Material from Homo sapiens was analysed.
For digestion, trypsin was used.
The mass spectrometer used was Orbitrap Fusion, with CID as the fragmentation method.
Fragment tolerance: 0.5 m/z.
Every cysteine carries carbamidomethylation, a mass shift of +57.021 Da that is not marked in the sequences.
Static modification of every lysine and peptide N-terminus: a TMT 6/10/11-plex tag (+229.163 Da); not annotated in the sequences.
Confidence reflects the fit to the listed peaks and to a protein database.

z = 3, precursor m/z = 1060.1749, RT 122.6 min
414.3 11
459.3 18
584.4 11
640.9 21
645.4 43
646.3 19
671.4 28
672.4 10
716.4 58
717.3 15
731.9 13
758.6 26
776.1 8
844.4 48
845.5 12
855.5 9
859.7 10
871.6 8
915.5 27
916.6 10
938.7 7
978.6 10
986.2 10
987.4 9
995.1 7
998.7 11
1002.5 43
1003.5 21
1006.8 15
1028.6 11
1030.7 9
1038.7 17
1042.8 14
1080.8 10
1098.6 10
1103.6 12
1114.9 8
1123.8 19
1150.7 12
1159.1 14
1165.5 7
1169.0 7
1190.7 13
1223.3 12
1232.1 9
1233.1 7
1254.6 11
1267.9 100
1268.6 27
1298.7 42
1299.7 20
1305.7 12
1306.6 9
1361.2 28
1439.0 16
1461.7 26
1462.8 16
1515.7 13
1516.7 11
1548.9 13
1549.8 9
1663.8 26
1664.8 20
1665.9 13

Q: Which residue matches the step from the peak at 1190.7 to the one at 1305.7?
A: A gap of 115.0 fits aspartate (D), residue mass 115.0.

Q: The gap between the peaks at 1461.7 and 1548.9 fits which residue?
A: The residue mass of serine (S) is 87.0, which matches the gap of 87.2.

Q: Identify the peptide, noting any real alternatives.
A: IAPCPSQDSLYSDPLDSTSAQAGEGVQR (prob. 99%)

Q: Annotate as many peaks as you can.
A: b2+ 414.3 | y4+ 459.3 | y6+ 645.4 | y6+ isotope 646.3 | b4+ 671.4 | b4+ isotope 672.4 | y7+ 716.4 | y7+ isotope 717.3 | y15++ 758.6 | y8+ 844.4 | y8+ isotope 845.5 | b6+ 855.5 | y17++ 859.7 | y9+ 915.5 | y9+ isotope 916.6 | b16-H2O++ 986.2 | b16++ 995.1 | y10+ 1002.5 | y10+ isotope 1003.5 | b17++ 1038.7 | y21++ or b8+ 1098.6 | y11+ 1103.6 | b19-H2O++ 1123.8 | b20-H2O++ 1159.1 | y12+ 1190.7 | b21-H2O++ 1223.3 | b21++ 1232.1 | y24++ 1254.6 | b22++ 1267.9 | b10+ 1298.7 | b10+ isotope 1299.7 | y13+ 1305.7 | y13+ isotope 1306.6 | b26++ 1439.0 | b11+ 1461.7 | b11+ isotope 1462.8 | y15+ 1515.7 | y15+ isotope 1516.7 | b12+ 1548.9 | b12+ isotope 1549.8 | b13+ 1663.8 | b13+ isotope 1664.8

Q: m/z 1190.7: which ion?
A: The peak at m/z 1190.7 comes from y12+, that is, the last 12 residues (STSAQAGEGVQR), charge 1+.

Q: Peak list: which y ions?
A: y4, y6, y7, y8, y9, y10, y11, y12, y13, y15, y17 and y24.